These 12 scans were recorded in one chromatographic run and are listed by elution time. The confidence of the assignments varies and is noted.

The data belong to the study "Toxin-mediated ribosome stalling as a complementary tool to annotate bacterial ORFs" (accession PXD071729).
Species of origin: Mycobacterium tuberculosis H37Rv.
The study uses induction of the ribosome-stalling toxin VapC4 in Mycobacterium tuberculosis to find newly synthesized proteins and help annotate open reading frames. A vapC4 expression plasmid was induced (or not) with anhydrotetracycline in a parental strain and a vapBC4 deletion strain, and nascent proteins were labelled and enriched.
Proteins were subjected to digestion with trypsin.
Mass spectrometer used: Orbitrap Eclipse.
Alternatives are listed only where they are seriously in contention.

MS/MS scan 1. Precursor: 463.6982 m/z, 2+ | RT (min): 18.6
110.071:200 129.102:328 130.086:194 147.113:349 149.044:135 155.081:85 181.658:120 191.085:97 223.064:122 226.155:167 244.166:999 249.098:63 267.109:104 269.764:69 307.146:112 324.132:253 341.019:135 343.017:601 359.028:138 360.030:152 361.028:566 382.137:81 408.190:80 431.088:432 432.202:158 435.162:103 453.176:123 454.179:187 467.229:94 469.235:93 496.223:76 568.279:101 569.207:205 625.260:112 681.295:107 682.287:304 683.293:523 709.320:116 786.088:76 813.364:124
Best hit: GWGESM[Oxidation]SR isolated at M+1
Chance of being right: 70%
Measured neutral mass: 925.382 Da (M+1 peak)
Annotated peaks: y4 496.22, y5 625.26, y6 682.29, y6+i 683.29

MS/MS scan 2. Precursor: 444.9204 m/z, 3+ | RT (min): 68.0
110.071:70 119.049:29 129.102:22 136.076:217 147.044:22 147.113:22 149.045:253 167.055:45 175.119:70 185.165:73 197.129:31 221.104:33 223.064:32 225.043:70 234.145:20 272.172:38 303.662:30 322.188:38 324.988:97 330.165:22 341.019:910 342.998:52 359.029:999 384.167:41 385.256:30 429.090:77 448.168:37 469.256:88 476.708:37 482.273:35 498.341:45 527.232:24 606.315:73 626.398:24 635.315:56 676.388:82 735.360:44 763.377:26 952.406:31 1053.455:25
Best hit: RYVTDAGALLPR isolated at M+1
Chance of being right: 90%
PTMs: none; Monoisotopic mass: 1330.7357 Da; Bonds covered: 7 of 11; Protein: Probable poly(A) polymerase PcnA (Polynucleotide adenylyltransferase) (NTP polymerase) (RNA adenylating enzyme) (Poly(A) polymerase) (pcnA, L7N672); Protein's organism: Mycobacterium tuberculosis; Measured neutral mass: 1331.739 Da (M+1 peak); Residues whose order the peaks leave open: R1-D5
Annotated peaks: y1 175.12, y2 272.17, y3 385.26, y4 498.34, y6 626.40, b5 635.32, b7 763.38, imm. Y 136.08

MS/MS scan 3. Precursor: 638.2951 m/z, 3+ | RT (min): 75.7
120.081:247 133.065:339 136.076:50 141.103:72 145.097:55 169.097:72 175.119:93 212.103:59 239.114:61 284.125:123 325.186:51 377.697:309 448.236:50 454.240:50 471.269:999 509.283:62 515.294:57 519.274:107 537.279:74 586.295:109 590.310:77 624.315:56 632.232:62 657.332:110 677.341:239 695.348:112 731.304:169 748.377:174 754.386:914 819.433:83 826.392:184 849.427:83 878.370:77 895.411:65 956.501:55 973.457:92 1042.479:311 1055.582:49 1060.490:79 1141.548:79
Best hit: THDDYVFNATASAALC[Carbamidomethyl]R isolated at M+1
Chance of being right: 99%
PTMs: carbamidomethylation on C16; Monoisotopic mass: 1910.8581 Da; Bonds covered: 11 of 16; Protein: Salicyl-AMP ligase / salicyl-S-ArCP synthetase (mbtA, P71716); Protein's organism: Mycobacterium tuberculosis; Measured neutral mass: 1911.863 Da (M+1 peak); Residues whose order the peaks leave open: T1-H2, D3-Y5, N8-A9, L15-C16
Annotated peaks: y1 175.12, y3 448.24, y4 519.27, y5 590.31, y6 677.34, y7 748.38, y8 849.43, b2 239.11, b5 632.23, b6 731.30, b7 878.37, imm. F 120.08, imm. Y 136.08

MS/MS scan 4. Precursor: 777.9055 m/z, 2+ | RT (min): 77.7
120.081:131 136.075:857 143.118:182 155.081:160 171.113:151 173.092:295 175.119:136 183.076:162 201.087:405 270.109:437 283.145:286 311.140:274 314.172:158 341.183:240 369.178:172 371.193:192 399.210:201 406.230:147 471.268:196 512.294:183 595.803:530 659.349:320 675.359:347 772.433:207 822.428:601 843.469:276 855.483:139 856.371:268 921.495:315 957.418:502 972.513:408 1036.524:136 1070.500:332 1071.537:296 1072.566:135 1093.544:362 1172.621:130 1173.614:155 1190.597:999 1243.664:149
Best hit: FYATVEALSTPQAR isolated at M+1
Chance of being right: 99%
PTMs: none; Monoisotopic mass: 1552.7886 Da; Bonds covered: 8 of 13; Protein: Nitronate monooxygenase (Rv0021c, P71591); Protein's organism: Mycobacterium tuberculosis; Measured neutral mass: 1553.796 Da (M+1 peak); Residues whose order the peaks leave open: F1-Y2, T4-V5, S9-T10, P11-A13
Annotated peaks: y1 175.12, y4 471.27, y6 659.35, y7 772.43, y8 843.47, y9 972.51, y11 1172.62, y12 1243.66, b2 311.14, a2 283.15, internal EAL 314.17, imm. F 120.08, imm. Y 136.08, y11+i 1173.61

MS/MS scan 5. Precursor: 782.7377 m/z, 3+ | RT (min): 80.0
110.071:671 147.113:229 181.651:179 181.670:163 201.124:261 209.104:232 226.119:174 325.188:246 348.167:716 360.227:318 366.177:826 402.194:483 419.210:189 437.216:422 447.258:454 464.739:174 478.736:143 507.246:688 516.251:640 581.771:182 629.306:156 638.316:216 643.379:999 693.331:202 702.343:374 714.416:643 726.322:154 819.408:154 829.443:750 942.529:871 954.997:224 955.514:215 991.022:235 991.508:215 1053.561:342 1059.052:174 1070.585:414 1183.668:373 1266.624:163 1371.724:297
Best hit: EVHALAESHGMLQLDAPVSGGVK isolated at M+1
Chance of being right: 99%
PTMs: none; Monoisotopic mass: 2344.1845 Da; Bonds covered: 15 of 22; Protein: Probable 3-hydroxyisobutyrate dehydrogenase (mmsB, P9WNY5); Protein's organism: Mycobacterium tuberculosis; Measured neutral mass: 2345.191 Da (M+1 peak); Residues whose order the peaks leave open: E1-V2, L5-S8, P17-V18, G20-V22
Annotated peaks: y1 147.11, y4 360.23, y5 447.26, y7 643.38, y8 714.42, y9 829.44, y10 942.53, y11 1070.59, y12 1183.67, y14 1371.72, y19^2 955.00, y21^2 1059.05, b3 366.18, b4 437.22, b8^2 419.21, b10^2 516.25, b11^2 581.77, b12^2 638.32, b13^2 702.34, y11-17 1053.56, b3-18 348.17, b8-18 819.41, b9-18^2 478.74, b10-18^2 507.25, b12-18^2 629.31, b13-18^2 693.33, a2 201.12, internal HA 209.10, imm. H 110.07

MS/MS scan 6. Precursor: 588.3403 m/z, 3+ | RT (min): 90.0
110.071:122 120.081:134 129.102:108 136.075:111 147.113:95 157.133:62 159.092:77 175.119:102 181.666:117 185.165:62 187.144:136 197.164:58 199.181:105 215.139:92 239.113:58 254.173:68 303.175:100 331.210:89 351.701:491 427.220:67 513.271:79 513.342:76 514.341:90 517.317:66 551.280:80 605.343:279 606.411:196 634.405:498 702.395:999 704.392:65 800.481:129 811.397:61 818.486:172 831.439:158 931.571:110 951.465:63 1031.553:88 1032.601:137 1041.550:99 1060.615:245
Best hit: LARPPVPSLEPPYGLR isolated at M+1
Chance of being right: 90%
PTMs: none; Monoisotopic mass: 1760.9937 Da; Bonds covered: 7 of 15; Protein: Lysine N-acyltransferase MbtK (mbtK, P9WK15); Protein's organism: Mycobacterium tuberculosis; Measured neutral mass: 1761.999 Da (M+1 peak); Residues whose order the peaks leave open: L1-V6, P12-L15
Annotated peaks: y1 175.12, y5 605.34, y5^2 303.18, y6 702.40, y6^2 351.70, y7 831.44, y9 1031.55, b6 634.41, b8 818.49, b9 931.57, b10 1060.62, b8-18 800.48, a2 157.13, a6 606.41, internal PSLE 427.22, imm. Y 136.08

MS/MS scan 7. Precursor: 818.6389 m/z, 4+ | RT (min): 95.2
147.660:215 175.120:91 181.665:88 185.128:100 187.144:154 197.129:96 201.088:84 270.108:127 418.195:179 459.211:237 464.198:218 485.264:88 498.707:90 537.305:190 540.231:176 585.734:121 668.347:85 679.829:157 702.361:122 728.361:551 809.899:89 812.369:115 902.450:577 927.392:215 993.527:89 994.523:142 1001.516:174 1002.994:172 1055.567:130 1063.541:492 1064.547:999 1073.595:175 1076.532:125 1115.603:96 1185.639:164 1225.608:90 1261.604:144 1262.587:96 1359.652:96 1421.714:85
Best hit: LM[Oxidation]AHDDLDC[Carbamidomethyl]TAAQDAAEQLALVPHHLPTSN isolated at M+1
Chance of being right: 60%
Measured neutral mass: 3270.526 Da (M+1 peak)
Annotated peaks: y4 418.20, y6 668.35, y8 902.45, y9 1001.52, y11 1185.64, b7 812.37, b8 927.39, b8^2 464.20, b2-64 197.13, b10-18^2 585.73, internal PHHL 485.26

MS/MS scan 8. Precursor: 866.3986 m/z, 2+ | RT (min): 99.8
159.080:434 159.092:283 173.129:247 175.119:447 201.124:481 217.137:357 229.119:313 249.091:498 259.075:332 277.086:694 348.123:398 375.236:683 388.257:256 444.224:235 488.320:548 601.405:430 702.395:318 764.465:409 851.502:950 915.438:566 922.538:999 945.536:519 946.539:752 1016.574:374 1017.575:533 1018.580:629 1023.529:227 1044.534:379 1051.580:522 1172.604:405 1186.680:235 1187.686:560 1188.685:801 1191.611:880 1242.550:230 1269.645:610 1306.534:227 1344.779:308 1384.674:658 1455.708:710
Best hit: M[Oxidation]EADW[Dioxidation]EASYLLSLR
Chance of being right: 90%
PTMs: oxidation on M1 and dioxidation on W5; Monoisotopic mass: 1730.7822 Da; Bonds covered: 11 of 13; Protein: Probable acyl-CoA dehydrogenase FadE23 (fadE23, P95186); Protein's organism: Mycobacterium tuberculosis; Measured neutral mass: 1730.783 Da; Residues whose order the peaks leave open: M1-E2, S12-L13
Annotated peaks: y1 175.12, y3 375.24, y4 488.32, y5 601.41, y6 764.47, y7 851.50, y8 922.54, y9 1051.58, y10 1269.65, y11 1384.67, y12 1455.71, b2 277.09, b3 348.12, b2-18 259.08, a2 249.09, internal LS-28 173.13, internal LS 201.12, imm. W 159.09

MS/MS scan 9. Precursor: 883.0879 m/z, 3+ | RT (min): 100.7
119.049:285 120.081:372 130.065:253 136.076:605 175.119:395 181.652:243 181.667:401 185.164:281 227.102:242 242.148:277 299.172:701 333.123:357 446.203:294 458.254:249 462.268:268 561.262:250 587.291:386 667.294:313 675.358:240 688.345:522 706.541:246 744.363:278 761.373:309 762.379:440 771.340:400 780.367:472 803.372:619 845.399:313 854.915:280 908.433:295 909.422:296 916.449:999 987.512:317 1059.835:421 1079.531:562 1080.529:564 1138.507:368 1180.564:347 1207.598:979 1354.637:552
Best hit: VEDHWIQTELGGTTYLDTEPWR isolated at M+1
Chance of being right: 99%
PTMs: none; Monoisotopic mass: 2645.2398 Da; Bonds covered: 12 of 21; Protein: Conserved protein (Rv0811c, I6X9V3); Protein's organism: Mycobacterium tuberculosis; Measured neutral mass: 2646.242 Da (M+1 peak); Residues whose order the peaks leave open: V1-W5, T8-E9, L10-T13, P20-W21
Annotated peaks: y1 175.12, y3 458.25, y4 587.29, y5 688.35, y6 803.37, y7 916.45, y8 1079.53, y9 1180.56, b5 667.29, b6 780.37, b7 908.43, b9 1138.51, b7-17^2 446.20, internal EP 227.10, internal IQ 242.15, imm. Y 136.08, y8+i 1080.53

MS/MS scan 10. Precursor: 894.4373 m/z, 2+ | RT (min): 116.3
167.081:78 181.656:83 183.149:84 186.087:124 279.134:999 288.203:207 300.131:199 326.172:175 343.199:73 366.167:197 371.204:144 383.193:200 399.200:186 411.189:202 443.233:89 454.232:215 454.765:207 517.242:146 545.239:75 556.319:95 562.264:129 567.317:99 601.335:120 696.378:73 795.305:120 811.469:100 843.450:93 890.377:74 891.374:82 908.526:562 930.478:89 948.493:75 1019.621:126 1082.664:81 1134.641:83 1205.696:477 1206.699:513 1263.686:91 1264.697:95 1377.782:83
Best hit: GQNVYPMTLLGTFSPY
Chance of being right: 90%
PTMs: none; Monoisotopic mass: 1786.8600 Da; Bonds covered: 6 of 15; Protein: Alcohol dehydrogenase B (adhB, P9WQC7); Protein's organism: Mycobacterium tuberculosis; Measured neutral mass: 1786.860 Da; Residues whose order the peaks leave open: G1-Q2, P6-F13, P15-Y16
Annotated peaks: y2 279.13, y3 366.17, b2 186.09, b3 300.13, b4 399.20, b5 562.26, b5-17 545.24, a4 371.20, internal PMTL 443.23, internal PMTLL 556.32

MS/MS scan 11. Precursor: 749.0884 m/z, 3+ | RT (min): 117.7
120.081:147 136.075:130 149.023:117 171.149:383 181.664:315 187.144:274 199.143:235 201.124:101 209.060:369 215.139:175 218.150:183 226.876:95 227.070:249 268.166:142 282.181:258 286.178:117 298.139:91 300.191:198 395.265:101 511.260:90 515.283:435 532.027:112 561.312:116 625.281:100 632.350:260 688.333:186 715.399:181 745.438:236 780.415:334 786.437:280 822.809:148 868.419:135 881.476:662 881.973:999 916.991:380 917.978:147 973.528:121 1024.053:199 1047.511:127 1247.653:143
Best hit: VVTIAPGLFDTPLLASLPAEAK with a sodium ion in place of a proton (+21.982 Da); the site is not settled
Chance of being right: 40%
Measured neutral mass: 2244.243 Da
Annotated peaks: y2 218.15, y5 515.28, y7 715.40, y8 786.44, y17^2 881.48, y18^2 916.99, y19^2 973.53, y20^2 1024.05, b2 199.14, b3 300.19, y2-17 201.12, b3-18 282.18, b4-18 395.27, a2 171.15, internal TI-28 187.14, internal TI 215.14, internal PGL 268.17, internal TIA 286.18, internal PAE 298.14, imm. F 120.08, y17^2+i 881.97

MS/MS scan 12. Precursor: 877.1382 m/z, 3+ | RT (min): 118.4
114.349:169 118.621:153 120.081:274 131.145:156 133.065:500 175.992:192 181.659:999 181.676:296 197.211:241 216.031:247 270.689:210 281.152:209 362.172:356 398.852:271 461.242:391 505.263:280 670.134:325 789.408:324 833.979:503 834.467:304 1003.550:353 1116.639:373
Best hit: FDVVIIDC[Carbamidomethyl]PPSLGVLTLNGLTAADK isolated at M+1
Chance of being right: 90%
PTMs: carbamidomethylation on C8; Monoisotopic mass: 2627.3880 Da; Bonds covered: 7 of 24; Protein: Possible SOJ/para-related protein (Rv3213c, O05853); Protein's organism: Mycobacterium tuberculosis; Measured neutral mass: 2628.393 Da (M+1 peak); Residues whose order the peaks leave open: F1-V3, I5-C8, P9-V14, T16-L17, N18-L20, T21-K25
Annotated peaks: y5 505.26, y8 789.41, y10 1003.55, y11 1116.64, y17^2 833.98, b3 362.17, b4 461.24, imm. F 120.08